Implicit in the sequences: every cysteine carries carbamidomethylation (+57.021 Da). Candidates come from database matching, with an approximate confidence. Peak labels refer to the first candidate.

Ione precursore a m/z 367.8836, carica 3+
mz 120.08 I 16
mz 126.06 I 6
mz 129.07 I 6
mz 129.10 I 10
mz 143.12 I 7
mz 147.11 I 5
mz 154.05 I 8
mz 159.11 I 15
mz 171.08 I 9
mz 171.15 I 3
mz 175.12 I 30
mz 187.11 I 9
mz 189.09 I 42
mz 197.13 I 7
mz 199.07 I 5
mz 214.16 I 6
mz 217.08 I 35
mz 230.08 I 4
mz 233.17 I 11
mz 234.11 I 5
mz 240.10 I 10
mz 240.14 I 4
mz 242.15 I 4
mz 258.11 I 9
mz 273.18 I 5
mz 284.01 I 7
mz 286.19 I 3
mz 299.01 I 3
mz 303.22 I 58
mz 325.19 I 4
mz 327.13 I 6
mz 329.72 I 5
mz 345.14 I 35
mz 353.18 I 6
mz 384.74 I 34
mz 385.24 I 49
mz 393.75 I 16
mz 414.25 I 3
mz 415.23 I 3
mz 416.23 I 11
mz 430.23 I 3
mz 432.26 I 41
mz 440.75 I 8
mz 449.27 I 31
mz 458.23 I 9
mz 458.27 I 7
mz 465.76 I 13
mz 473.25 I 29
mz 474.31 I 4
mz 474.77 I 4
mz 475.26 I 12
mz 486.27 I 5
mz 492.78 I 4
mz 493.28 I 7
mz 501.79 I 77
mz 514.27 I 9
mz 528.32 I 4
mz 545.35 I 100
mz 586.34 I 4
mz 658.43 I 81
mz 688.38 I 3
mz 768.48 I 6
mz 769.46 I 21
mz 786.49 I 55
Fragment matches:
a2: 159.11
y1: 175.12
b2: 187.11
internal-SQ(deam)-CO: 189.09
internal-SQ(deam)-H2O: 199.07
internal-QI-CO: 214.16
internal-SQ(deam): 217.08
internal-QI: 242.15
internal-Q(deam)Q: 258.11
y4²⁺: 273.18
y2-NH3: 286.19
y2: 303.22
internal-SQ(deam)Q-H2O: 327.13
y5²⁺: 329.72
internal-SQ(deam)Q: 345.14
y6-H2O²⁺: 384.74
y6-NH3²⁺: 385.24
y6²⁺: 393.75
y3-H2O: 414.25
y3-NH3: 415.23
y3: 432.26
y7-H2O²⁺: 449.27
internal-SQ(deam)QI: 458.23
y7²⁺: 458.27
y8-H2O²⁺: 492.78
y8-NH3²⁺: 493.28
y8²⁺: 501.79
y4-NH3: 528.32
y4: 545.35
y5: 658.43
y6-H2O: 768.48
y6-NH3: 769.46
y6: 786.49
Ranked matches:
#1 VSQ(deam)QILEKR [99%]
Modified residues: deamidation on Q3
Formula: C47H84N14O16
Calculated monoisotopic mass: 1100.6190 Da
Share of listed intensity explained: 77%
Backbone bonds with an ion: 8 of 8
From protein: Complex I assembly factor ACAD9, mitochondrial (ACAD9, Q9H845)
Residues: 601-609
Protein's organism: Homo sapiens
Observed mass: 1100.629 Da
Residues the ladder does not order: none

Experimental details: The biological source of the sample is Homo sapiens. Protein digestion was performed with trypsin. Tandem mass spectra were obtained by HCD.